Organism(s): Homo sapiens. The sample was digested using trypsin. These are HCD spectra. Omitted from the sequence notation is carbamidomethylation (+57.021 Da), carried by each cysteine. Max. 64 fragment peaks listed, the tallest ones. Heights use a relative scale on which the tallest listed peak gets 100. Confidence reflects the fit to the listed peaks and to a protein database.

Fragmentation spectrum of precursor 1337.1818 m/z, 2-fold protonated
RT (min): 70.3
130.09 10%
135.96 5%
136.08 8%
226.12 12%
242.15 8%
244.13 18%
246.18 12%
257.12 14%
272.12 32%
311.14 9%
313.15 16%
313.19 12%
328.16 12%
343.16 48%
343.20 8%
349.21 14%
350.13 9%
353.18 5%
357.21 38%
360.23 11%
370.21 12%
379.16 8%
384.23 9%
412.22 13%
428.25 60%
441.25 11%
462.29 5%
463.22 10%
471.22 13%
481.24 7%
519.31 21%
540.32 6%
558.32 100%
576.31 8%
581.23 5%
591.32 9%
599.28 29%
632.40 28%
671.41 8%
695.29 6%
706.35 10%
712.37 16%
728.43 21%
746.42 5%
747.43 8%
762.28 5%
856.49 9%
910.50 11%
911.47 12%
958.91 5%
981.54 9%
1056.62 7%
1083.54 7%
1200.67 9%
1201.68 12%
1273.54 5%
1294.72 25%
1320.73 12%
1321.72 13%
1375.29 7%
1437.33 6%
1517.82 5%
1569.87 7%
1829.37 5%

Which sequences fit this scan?
[+43.0058]-DIAQQLQATCTSLGSSIQGLPTNVK
Reliability: 0.99
Not ruled out: none found

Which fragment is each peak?
- y5+, 558.32
- b3+, 343.16
- b2+, 272.12
- b5+, 599.28
- y7+, 728.43
- a2+, 244.13
- internal PTN, 313.15
- b6+, 712.37
- internal QQ, 257.12
- b4+, 471.22
- internal PTNV, 412.22
- internal AQQ, 328.16
- b8+, 911.47
- internal IAQ, 313.19
- y12+ isotope, 1201.68
- internal QQL, 370.21
- y2+, 246.18
- internal IAQQ, 441.25
- y3+, 360.23
- y1-NH3+, 130.09
- y12+, 1200.67
- y8+, 856.49
- y3-NH3+, 343.20
- y6+, 671.41
- internal QL, 242.15
- y10+, 1056.62
- y5-H2O+, 540.32

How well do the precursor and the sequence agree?
Computed m/z 1337.1792, giving +1.9 ppm error.

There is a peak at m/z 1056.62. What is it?
The ion at m/z 1056.62 is y10+, corresponding to the last 10 residues (SIQGLPTNVK), charge 1+.

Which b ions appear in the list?
b2, b3, b4, b5, b6 and b8.